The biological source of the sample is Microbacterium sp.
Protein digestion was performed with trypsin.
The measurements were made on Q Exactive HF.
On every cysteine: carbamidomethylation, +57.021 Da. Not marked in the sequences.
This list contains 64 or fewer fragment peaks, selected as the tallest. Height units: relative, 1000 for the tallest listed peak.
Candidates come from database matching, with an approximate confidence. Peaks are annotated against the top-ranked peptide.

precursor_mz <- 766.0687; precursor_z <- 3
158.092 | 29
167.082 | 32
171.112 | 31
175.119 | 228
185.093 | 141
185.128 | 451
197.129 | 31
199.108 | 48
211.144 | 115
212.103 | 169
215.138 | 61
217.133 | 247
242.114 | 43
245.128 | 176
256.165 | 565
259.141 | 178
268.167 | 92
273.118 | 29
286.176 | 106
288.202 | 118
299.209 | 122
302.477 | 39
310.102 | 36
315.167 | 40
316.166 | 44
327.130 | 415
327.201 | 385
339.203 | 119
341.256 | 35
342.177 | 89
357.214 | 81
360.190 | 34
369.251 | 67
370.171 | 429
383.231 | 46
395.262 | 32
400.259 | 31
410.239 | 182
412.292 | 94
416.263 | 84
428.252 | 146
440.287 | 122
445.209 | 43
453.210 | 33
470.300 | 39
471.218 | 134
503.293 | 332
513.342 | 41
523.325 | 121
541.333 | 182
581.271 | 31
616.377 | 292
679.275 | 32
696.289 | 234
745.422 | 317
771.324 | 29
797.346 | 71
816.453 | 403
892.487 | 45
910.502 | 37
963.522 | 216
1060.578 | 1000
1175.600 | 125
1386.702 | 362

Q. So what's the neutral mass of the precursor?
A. Neutral mass = 3 × (m/z − 1.00728) = 2295.184 Da.

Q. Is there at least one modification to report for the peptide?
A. None to report.

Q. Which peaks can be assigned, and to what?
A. 1060.58 -> y9, 256.17 -> b3, 185.13 -> b2, 370.17 -> internal PSGQ, 327.13 -> internal PND, 816.45 -> y7, 327.20 -> b4, 1386.70 -> y12, 503.29 -> y4, 745.42 -> y6, 616.38 -> y5, 217.13 -> internal PF-CO, 175.12 -> y1, 963.52 -> y8, 541.33 -> b6, 245.13 -> internal PF, 212.10 -> internal PN, 185.09 -> internal PS, 1175.60 -> y10, 440.29 -> b5, 299.21 -> a4, 523.33 -> b6-H2O, 288.20 -> y2, 286.18 -> internal ALT, 412.29 -> a5, 268.17 -> internal ALT-H2O, 416.26 -> y3, 357.21 -> internal AALT, 369.25 -> internal LAAL, 215.14 -> internal LT, 199.11 -> internal TP, 383.23 -> internal ALTP, 892.49 -> b10-H2O, 316.17 -> internal PFA, 242.11 -> internal PSG, 445.21 -> internal PFAE, 513.34 -> a6, 910.50 -> b10, 167.08 -> internal PS-H2O, 171.11 -> internal TP-CO, 581.27 -> internal PSGQPN, 197.13 -> internal LT-H2O, 158.09 -> y1-NH3, 273.12 -> internal SGQ

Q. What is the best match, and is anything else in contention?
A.
- ALAALTPSGQPNDPFAELSQLR, firm